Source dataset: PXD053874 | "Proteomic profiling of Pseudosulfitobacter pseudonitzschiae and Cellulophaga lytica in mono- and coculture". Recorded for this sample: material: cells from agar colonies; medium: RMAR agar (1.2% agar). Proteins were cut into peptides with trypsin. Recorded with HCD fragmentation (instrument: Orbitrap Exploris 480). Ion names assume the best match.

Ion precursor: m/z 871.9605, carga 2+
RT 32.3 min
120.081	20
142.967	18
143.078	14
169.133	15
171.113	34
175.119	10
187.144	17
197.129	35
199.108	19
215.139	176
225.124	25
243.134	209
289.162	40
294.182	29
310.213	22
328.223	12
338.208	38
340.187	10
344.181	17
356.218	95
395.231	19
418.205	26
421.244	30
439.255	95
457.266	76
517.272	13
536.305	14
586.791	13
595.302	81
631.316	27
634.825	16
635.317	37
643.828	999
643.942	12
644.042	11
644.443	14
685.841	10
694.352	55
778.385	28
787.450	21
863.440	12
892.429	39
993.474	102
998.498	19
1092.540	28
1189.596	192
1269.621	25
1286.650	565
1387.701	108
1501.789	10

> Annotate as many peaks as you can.
120.081: immonium F, 169.133: internal-PV-CO, 171.113: internal-TP-CO, 175.119: y1, 197.129: internal-PV, 199.108: internal-TP, 215.139: a2, 225.124: b2-H2O, 243.134: b2, 289.162: y2, 294.182: internal-PPV, 328.223: a3, 338.208: b3-H2O, 356.218: b3, 395.231: internal-TPPV, 418.205: y3, 439.255: b4-H2O, 457.266: b4, 517.272: y4, 536.305: b5-H2O, 586.791: y10-NH3++, 595.302: y10++, 631.316: y5, 634.825: y11-H2O++, 635.317: y11-NH3++, 643.828: y11++, 685.841: y12-NH3++, 694.352: y12++, 778.385: y6, 863.440: precursor-NH3++, 892.429: y7, 993.474: y8, 1092.540: y9, 1189.596: y10, 1269.621: y11-NH3, 1286.650: y11, 1387.701: y12

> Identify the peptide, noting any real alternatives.
#1 ELITPPVTNFNVENR (firm)

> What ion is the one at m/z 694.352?
For m/z 694.352, the assignment is y12++: the last 12 residues (TPPVTNFNVENR), charge 2+.

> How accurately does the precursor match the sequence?
From the calculated m/z, 871.9572, an error of +3.8 ppm follows.

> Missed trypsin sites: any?
No, none.

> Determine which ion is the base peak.
That peak, m/z 643.828, is y11++: the last 11 residues (PPVTNFNVENR), charge 2+.